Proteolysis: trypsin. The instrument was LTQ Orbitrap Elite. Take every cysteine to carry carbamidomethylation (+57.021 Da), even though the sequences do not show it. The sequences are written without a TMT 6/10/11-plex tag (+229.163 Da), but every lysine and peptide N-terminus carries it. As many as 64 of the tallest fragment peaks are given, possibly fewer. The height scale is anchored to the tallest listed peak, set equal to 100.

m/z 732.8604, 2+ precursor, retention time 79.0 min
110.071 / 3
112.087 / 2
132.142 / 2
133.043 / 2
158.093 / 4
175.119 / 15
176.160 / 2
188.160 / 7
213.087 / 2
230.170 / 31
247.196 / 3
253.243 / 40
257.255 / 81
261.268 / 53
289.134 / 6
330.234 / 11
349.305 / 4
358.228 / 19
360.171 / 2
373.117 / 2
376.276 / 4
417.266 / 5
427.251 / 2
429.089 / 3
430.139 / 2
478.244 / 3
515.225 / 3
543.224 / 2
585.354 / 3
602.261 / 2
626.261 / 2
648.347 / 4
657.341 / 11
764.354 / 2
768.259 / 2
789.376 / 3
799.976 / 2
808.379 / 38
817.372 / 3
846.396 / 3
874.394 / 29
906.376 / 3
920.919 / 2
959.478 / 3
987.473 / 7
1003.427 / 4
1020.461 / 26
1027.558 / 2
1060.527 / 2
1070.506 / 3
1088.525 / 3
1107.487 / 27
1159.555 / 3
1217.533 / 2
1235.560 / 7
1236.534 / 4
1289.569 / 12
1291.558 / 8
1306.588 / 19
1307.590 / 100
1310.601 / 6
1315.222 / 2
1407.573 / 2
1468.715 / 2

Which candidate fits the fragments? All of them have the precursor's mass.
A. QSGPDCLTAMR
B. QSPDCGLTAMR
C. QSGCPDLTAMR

QSPDCGLTAMR, labeled B.

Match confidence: firm
Fragment assignments:
- 112.087: Imm-R-NH3
- 133.043: Imm-C(cam)
- 158.093: y1-NH3
- 175.119: y1
- 230.170: whole tag
- 289.134: y2-NH3
- 330.234: a1
- 358.228: b1
- 360.171: y3-NH3
- 373.117: internal-PDC
- 417.266: a2
- 427.251: b2-H2O
- 430.139: internal-PDCG
- 478.244: y4
- 543.224: internal-PDCGL
- 648.347: y6
- 657.341: b4
- 789.376: a5
- 808.379: y7
- 817.372: b5
- 846.396: a6
- 874.394: b6
- 906.376: y8-NH3
- 959.478: a7
- 987.473: b7
- 1003.427: y9-NH3
- 1020.461: y9
- 1060.527: a8
- 1070.506: b8-H2O
- 1088.525: b8
- 1107.487: y10
- 1159.555: b9